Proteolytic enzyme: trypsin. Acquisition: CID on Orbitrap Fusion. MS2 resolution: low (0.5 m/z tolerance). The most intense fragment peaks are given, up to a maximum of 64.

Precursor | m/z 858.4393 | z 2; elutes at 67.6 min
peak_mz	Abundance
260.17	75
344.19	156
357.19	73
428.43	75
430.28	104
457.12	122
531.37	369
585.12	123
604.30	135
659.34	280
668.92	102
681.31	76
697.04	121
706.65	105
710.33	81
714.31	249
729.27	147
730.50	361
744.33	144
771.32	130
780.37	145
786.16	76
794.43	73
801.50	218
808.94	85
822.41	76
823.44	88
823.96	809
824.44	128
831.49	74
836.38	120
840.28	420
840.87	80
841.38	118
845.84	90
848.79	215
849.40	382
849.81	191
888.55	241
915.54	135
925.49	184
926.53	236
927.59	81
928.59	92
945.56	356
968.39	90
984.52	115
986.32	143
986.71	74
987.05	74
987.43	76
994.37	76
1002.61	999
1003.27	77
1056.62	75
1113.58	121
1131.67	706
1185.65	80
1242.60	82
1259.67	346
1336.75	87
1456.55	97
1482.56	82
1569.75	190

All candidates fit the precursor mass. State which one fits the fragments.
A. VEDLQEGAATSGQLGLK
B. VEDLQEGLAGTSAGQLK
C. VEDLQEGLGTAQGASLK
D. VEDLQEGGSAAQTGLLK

Answer: D
Matched b and y ions: 15 for A, 15 for B, 15 for C and 23 for D.

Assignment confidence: confident
Annotated peaks: 1002.61: y11, 1131.67: y12, 849.40: prec-H2O^2+, 531.37: y5, 730.50: y7, 945.56: y10, 1259.67: y13, 659.34: y6, 714.31: b6, 888.55: y9, 801.50: y8, 1569.75: b16, 344.19: b3, 744.33: y15^2+, 986.32: b10, 915.54: b9, 771.32: b7, 457.12: b4, 1113.58: y12-H2O, 984.52: y11-H2O, 430.28: y4, 928.59: y10-NH3, 968.39: b10-H2O, 808.94: y16^2+, 1242.60: y13-NH3, 1185.65: b12, 260.17: y2